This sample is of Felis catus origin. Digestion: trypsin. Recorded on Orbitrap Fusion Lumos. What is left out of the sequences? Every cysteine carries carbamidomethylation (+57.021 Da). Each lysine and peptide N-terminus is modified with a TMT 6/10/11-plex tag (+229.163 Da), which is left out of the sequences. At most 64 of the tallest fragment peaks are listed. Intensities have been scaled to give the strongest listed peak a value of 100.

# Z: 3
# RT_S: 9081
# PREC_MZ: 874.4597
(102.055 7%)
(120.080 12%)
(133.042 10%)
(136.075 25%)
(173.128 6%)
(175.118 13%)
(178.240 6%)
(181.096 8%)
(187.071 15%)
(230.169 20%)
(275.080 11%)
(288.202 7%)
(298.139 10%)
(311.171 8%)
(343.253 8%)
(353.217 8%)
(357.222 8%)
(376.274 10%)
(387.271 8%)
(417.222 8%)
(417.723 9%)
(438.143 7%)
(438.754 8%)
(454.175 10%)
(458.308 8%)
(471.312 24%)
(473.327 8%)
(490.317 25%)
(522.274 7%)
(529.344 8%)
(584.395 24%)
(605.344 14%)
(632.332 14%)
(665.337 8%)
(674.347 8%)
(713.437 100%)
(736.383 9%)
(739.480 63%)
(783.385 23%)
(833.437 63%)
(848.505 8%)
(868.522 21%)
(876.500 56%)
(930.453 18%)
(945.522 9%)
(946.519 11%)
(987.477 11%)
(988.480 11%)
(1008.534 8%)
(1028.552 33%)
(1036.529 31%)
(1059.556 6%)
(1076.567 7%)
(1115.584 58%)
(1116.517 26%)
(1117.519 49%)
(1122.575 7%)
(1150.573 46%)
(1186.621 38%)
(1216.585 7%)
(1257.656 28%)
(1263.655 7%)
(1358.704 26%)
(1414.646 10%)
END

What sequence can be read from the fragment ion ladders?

From precursor m/z 874.4597 and charge 3+, the neutral mass comes to 2620.357 Da.

y ladder as read from the C-terminus, with water plus a proton (19.018) as the base:
y1 175.118: +156.100 = R
y2 288.202: +113.084 = L/I
y3 387.271: +99.069 = V
y4 458.308: +71.037 = A
y5 529.344: +71.036 = A
y7 739.480: +210.136 = a gap (could be L/I + P, in either order)
y8 868.522: +129.042 = E
y9 1028.552: +160.030 = C(+57.02)
y10 1115.584: +87.032 = S
y11 1186.621: +71.037 = A
y12 1257.656: +71.035 = A
y13 1358.704: +101.048 = T
Mass difference, last y ion to MH+: 1262.66 = a gap, not read here

b series, read from the N-terminus, beginning at a proton (1.007):
b1 343.253: +342.246 = L/I with the terminal +229.16
b2 471.312: +128.059 = Q
b3 584.395: +113.083 = L/I
b4 713.437: +129.042 = E
b5 876.500: +163.063 = Y
b6 1036.529: +160.029 = C(+57.02)
b7 1150.573: +114.044 = N
b8 1263.655: +113.082 = L/I

Sequence with mass gaps: LQLEYCNLTAASCE(210.136 Da)AAVLR. Read L as L or I.

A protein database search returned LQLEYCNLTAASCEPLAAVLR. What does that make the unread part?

210.136 Da is PL, whose residues add up to 210.137.
Peptide mass: 2620.356 Da (calculated).

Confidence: firm, 99%
Fragment assignments: 102.055 imm(E) | 133.042 imm(C(cam)) | 136.075 imm(Y) | 175.118 y1 | 230.169 cleaved tag | 275.080 int(CN) | 288.202 y2 | 343.253 b1 | 353.217 int(PLAA) | 387.271 y3 | 438.143 int(YCN) | 458.308 y4 | 471.312 b2 | 529.344 y5 | 584.395 b3 | 713.437 b4 | 739.480 y7 | 848.505 a5 | 868.522 y8 | 876.500 b5 | 1008.534 a6 | 1028.552 y9 | 1036.529 b6 | 1115.584 y10 | 1122.575 a7 | 1150.573 b7 | 1186.621 y11 | 1257.656 y12 | 1263.655 b8 | 1358.704 y13
Another precursor seems to contribute: EYFGGFGEVESIELPMDNK, charge 3, m/z 873.77; its peaks: 376.274 y1 | 490.317 y2 | 522.274 b2 | 605.344 y3 | 736.383 y4 | 783.385 b5 | 833.437 y5 | 930.453 b6 | 946.519 y6 | 987.477 b7 | 1116.517 b8